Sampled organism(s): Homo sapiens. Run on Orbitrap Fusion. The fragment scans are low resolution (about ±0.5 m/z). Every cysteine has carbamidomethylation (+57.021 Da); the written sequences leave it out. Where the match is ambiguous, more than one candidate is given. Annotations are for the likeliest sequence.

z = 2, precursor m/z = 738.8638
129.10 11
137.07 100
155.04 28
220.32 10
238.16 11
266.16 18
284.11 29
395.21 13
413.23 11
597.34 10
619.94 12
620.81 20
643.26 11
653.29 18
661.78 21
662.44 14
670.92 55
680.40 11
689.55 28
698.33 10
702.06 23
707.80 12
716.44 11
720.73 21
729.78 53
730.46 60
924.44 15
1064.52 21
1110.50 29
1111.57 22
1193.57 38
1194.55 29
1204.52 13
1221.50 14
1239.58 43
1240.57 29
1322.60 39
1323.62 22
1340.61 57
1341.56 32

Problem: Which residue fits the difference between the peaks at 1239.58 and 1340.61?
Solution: Observed 101.03, residue mass 101.05, matched to threonine (T).

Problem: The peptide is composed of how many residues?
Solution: It contains 11 residues.

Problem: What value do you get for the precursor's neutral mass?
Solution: 1475.713 Da = 2 × (m/z − 1.00728).

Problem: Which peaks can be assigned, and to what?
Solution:
155.04	y1
284.11	y2
413.23	y3
924.44	y7
1110.50	y8
1239.58	y9
1340.61	y10
670.92	y10++
238.16	b2
1064.52	b8
1193.57	b9
597.34	b9++
1322.60	b10
137.07	y1-H2O
266.16	y2-H2O
395.21	y3-H2O
653.29	y5-H2O
1221.50	y9-H2O
661.78	b10++ or y10-H2O++
729.78	parent-H2O++
1111.57	y8 isotope
1194.55	b9 isotope
1240.57	y9 isotope
1341.56	y10 isotope

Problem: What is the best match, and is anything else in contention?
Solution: K[Label:13C(6)15N(2)]TEWSR[Label:13C(6)15N(4)]EEEEK[Label:13C(6)15N(2)] (confidence 99%)

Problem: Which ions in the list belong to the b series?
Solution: b2, b8, b9 and b10.

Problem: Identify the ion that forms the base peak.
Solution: m/z 137.07 is y1-H2O: the last residue (K), charge 1+ after loss of water.